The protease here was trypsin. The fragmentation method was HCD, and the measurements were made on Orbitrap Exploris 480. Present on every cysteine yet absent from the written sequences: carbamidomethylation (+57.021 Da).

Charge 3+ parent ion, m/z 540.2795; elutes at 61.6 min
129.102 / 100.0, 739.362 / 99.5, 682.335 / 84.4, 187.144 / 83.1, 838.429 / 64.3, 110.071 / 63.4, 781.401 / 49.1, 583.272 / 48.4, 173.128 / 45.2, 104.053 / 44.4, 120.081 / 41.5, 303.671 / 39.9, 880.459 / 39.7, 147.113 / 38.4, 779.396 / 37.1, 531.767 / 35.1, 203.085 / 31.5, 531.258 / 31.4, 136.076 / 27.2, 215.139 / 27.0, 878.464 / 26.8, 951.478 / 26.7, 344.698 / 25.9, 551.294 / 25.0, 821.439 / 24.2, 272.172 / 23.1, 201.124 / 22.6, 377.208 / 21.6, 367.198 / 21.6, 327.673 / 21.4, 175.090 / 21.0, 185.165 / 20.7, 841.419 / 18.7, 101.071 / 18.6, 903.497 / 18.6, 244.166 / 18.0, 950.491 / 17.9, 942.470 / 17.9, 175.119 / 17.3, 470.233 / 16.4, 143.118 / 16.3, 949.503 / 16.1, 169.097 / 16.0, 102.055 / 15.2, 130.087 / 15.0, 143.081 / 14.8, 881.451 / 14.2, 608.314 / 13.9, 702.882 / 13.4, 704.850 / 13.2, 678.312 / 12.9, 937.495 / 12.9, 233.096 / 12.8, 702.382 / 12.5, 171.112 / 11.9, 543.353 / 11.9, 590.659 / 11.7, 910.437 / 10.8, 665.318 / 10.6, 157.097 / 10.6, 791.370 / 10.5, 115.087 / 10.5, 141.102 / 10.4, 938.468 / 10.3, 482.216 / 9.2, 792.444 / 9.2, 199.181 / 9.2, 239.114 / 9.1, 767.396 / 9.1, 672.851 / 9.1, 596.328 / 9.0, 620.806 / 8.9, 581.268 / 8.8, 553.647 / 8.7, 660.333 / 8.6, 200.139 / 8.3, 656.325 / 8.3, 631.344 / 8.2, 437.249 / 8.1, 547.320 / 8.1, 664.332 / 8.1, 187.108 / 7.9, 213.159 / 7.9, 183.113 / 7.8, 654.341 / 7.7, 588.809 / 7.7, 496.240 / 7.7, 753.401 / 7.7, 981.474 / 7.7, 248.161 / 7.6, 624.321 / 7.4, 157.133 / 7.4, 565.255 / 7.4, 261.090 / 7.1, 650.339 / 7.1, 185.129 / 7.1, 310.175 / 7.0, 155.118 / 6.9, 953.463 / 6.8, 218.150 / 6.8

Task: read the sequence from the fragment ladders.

The neutral mass is 1617.817 Da for the 3+ precursor at m/z 540.2795.

y series, C-terminal residue first, counted from water plus a proton (19.018):
y1 147.113: +128.095 = K
y2 310.175: +163.062 = Y
y3 367.198: +57.023 = G
y4 496.240: +129.042 = E
y5 583.272: +87.032 = S
y 739.362: +156.090 = a gap, perhaps R, or G + V
y 838.429: +99.067 = V
Delta (MH+ - last y): 780.39 = a gap, left open

The b series is read from the N-terminus and starts from a proton (1.007):
b2 201.124: +200.117 = a gap, perhaps L/I + S, or T + V
b4 437.249: +236.125 = a gap, perhaps H + V
b5 551.294: +114.045 = N
b6 682.335: +131.041 = M
b7 781.401: +99.066 = V
b 937.495: +156.094 = a gap, perhaps R, or G + V

Joining the ladders at b 937.495 and y 739.362: 57.03 = G
Joining the ladders at b 937.495 and y 583.272: 99.06 = V

So far the sequence reads [gap 200.117][gap 236.125]NMVVGVSEGYK, with masses in place of the unread parts.

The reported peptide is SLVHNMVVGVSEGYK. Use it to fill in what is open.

200.117: SL, 200.116 by calculation
236.125: VH, 236.127 by calculation
The peptide's calculated mass is 1617.818 Da.

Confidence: 0.99
Explained peaks: immonium E = 102.055; immonium M = 104.053; immonium H = 110.071; y1-18 = 129.102; y1-17 = 130.087; immonium Y = 136.076; y1 = 147.113; a2 = 173.128; b2-18 = 183.113; b2 = 201.124; y2 = 310.175; y3 = 367.198; b4 = 437.249; internal-VHNM = 482.216; y4 = 496.240; b5 = 551.294; y5 = 583.272; a6 = 654.341; b6 = 682.335; y7 = 739.362; b7 = 781.401; y8 = 838.429; b9 = 937.495